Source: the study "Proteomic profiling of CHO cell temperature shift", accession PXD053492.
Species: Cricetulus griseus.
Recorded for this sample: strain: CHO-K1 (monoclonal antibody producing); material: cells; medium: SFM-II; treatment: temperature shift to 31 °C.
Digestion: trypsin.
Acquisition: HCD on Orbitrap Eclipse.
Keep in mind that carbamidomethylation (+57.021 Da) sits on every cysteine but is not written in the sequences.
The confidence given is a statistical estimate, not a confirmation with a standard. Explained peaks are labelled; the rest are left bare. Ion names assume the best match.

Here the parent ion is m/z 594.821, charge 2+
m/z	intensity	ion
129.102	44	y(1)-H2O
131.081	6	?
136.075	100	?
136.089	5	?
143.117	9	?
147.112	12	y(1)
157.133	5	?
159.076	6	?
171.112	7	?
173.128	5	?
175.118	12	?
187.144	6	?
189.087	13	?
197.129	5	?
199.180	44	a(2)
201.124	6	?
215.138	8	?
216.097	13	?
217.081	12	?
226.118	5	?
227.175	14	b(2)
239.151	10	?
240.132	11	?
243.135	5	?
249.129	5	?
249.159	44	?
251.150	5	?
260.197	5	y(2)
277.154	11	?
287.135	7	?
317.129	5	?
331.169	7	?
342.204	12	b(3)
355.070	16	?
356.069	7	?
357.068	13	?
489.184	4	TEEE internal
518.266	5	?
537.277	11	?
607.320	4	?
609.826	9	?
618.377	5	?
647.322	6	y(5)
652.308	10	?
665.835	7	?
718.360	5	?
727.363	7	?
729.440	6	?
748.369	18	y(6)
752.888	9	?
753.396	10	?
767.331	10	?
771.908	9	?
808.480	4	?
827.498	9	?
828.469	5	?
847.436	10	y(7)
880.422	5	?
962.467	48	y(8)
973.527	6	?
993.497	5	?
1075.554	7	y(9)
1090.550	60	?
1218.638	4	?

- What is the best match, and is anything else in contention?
  1) LIDVTEEELK 99%
Likely also present: YLSAQKPLLDDSQFR (3+, m/z 594.31): 175.118 y(1) | 277.154 b(2) | 537.277 y(4) | 652.308 y(5) | 767.331 y(6) | 993.497 y(8) | 1090.550 y(9)